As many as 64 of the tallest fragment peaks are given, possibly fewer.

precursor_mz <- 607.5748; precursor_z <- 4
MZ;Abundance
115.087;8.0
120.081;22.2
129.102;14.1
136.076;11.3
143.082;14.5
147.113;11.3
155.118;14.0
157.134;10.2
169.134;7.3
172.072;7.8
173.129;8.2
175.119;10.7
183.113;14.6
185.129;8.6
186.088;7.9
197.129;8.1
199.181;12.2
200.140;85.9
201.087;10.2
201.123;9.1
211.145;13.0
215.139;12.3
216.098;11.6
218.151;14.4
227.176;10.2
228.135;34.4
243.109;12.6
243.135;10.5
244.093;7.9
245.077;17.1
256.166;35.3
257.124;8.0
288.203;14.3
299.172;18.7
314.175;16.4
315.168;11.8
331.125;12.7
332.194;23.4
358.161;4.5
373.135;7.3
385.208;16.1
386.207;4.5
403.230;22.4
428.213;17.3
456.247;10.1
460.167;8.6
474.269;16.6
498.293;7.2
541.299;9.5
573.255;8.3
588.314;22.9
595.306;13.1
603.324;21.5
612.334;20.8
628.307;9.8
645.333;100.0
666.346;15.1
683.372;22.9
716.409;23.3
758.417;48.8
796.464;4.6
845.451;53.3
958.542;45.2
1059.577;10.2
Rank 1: NIAELAALSQDELTSILGNAANAK (almost certain)
Modifications: none | Explained intensity: 79% | Organism: Homo sapiens | Observed mass: 2426.270 Da
Identified fragments:
mz,ion
115.087,AA-CO internal
129.102,y1-H2O
143.082,AA internal
147.113,y1
157.134,IA-CO internal
172.072,GN internal
185.129,IA internal
186.088,NA internal
197.129,LT-H2O internal
199.181,IL-CO internal
200.140,a2
201.087,AE internal
201.123,y2-NH3
215.139,LT internal
216.098,SQ internal
218.151,y2
227.176,IL internal
228.135,b2
243.109,GNA internal
243.135,EL internal
244.093,QD internal
245.077,DE internal
256.166,LAA internal
257.124,NAA internal
299.172,b3
315.168,y3-NH3
331.125,SQD internal
332.194,y3
358.161,DEL internal
373.135,QDE internal
385.208,AELA internal
386.207,y4-NH3
403.230,y4
428.213,b4
460.167,SQDE internal
474.269,y5
541.299,b5
588.314,y6
595.306,b6-NH3
603.324,precursor-NH3^4+
612.334,b6
628.307,y7-NH3
645.333,y7
666.346,b7-NH3
683.372,b7
758.417,y8
796.464,b8
958.542,y10
1059.577,y11

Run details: Organism of origin: Homo sapiens. Sample details: material: kidney tissue; method: LC-MS/MS, Q Exactive HF. The peptides come from proteins digested with trypsin. The peptide ions were fragmented by HCD.